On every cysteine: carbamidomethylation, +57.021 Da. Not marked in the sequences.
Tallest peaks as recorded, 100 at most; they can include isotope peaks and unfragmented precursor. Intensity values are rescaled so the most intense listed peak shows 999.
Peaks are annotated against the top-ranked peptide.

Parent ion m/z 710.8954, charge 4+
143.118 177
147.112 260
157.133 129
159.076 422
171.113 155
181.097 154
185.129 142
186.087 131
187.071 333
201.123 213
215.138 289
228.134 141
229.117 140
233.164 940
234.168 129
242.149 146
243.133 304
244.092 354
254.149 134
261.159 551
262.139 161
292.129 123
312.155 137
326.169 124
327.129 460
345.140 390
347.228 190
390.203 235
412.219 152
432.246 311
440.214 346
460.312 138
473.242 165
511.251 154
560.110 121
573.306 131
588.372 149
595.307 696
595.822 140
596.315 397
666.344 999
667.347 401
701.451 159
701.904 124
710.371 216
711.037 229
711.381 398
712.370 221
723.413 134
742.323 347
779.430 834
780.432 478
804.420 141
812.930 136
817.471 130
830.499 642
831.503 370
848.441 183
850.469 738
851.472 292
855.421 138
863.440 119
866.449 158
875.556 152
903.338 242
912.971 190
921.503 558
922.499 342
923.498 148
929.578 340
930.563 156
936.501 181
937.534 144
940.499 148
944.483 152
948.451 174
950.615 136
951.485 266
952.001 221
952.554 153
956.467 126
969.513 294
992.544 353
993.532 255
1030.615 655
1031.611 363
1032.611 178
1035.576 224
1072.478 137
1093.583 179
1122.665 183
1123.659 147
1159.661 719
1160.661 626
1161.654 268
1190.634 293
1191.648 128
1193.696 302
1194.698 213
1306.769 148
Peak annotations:
y1: 147.112
y2: 262.139
y4: 432.246
y5: 595.307
y6: 666.344
y7: 779.430
y8: 850.469
y9: 921.503
y10: 992.544
y11: 1093.583
y12: 1190.634
y12^2: 595.822
b2: 187.071
b3: 244.092
b4: 345.140
b4-18: 327.129
b5-18: 440.214
b6-18: 511.251
a2: 159.076
IAG internal: 242.149
AYG internal: 292.129
PTAAA internal: 412.219
y5+i: 596.315
y6+i: 667.347
y7+i: 780.432
y8+i: 851.472
y9+i: 922.499
y9+2i: 923.498
Shortlist:
* DAGTIAGLNVLRIINEPTAAAIAYGLDK, 99%
Theoretical neutral mass: 2839.5444 Da | Share of listed intensity explained: 39% | Source protein: Heat shock cognate 71 kDa protein (HSPA8, P11142) | Protein's organism: Homo sapiens | Precursor neutral mass: 2839.552 Da

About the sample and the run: Sample origin: Homo sapiens. Conditions of this sample: strain: NB4; material: cells; medium: RPMI-1640; method: label-free nanoLC-MS/MS, Q Exactive, Top10 HCD. Digestion of the proteins employed trypsin. Fragmentation method: HCD.